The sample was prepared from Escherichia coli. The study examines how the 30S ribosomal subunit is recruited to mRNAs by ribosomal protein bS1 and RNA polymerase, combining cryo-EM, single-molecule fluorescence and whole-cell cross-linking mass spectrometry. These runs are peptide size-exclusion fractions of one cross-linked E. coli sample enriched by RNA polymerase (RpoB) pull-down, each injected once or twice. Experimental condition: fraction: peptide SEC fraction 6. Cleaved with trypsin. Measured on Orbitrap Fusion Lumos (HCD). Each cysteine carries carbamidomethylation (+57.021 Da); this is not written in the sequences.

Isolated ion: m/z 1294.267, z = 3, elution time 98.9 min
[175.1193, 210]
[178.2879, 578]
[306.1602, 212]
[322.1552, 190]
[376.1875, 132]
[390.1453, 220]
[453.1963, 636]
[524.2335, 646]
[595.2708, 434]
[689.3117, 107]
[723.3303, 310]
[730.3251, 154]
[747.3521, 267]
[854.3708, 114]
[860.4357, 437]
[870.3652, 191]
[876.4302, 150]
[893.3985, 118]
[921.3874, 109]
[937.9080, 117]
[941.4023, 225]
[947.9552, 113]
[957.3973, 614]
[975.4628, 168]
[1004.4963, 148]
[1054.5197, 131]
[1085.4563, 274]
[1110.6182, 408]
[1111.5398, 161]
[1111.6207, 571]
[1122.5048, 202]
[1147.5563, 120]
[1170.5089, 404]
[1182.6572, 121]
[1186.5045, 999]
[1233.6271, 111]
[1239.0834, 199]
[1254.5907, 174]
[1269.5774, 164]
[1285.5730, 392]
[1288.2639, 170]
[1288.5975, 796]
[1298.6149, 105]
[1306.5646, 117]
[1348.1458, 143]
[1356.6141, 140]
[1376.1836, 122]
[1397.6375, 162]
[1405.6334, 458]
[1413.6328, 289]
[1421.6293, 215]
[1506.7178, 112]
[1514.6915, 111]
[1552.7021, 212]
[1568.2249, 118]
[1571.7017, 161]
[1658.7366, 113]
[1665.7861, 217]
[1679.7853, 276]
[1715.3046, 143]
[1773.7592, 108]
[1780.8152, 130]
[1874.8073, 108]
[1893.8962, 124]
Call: SGMNPFLLDSEDVFIDLLTDSGTGAVTQSM[+15.9949]QAAMM[+15.9949]R (prob. 65%) / SGMNPFLLDSEDVFIDLLTDSGTGAVTQSM[+15.9949]QAAM[+15.9949]MR (prob. 35%)
Observed mass: 3879.779 Da
Fragment assignments under the best match: 1186.5045 (y10), 1288.5975 (precursor-NH3^3), 524.2335 (y4), 453.1963 (y3), 957.3973 (y8), 1405.6334 (b13), 860.4357 (b8), 595.2708 (y5), 1285.5730 (y11), 723.3303 (y6), 1413.6328 (y13), 1085.4563 (y9), 747.3521 (b7), 390.1453 (b4), 1665.7861 (b15), 1552.7021 (b14), 175.1193 (y1), 1122.5048 (y10-CH4SO), 870.3652 (y7), 322.1552 (y2), 1288.2639 (precursor-H2O^3), 975.4628 (b9), 1571.7017 (y15), 730.3251 (b7-NH3), 1356.6141 (y12), 376.1875 (FID internal), 1780.8152 (b16), 1893.8962 (b17), 893.3985 (y8-CH4SO), 937.9080 (y18^2), 1306.5646 (b12), 1658.7366 (y16), 1514.6915 (y14), 1773.7592 (y17), 1874.8073 (y18)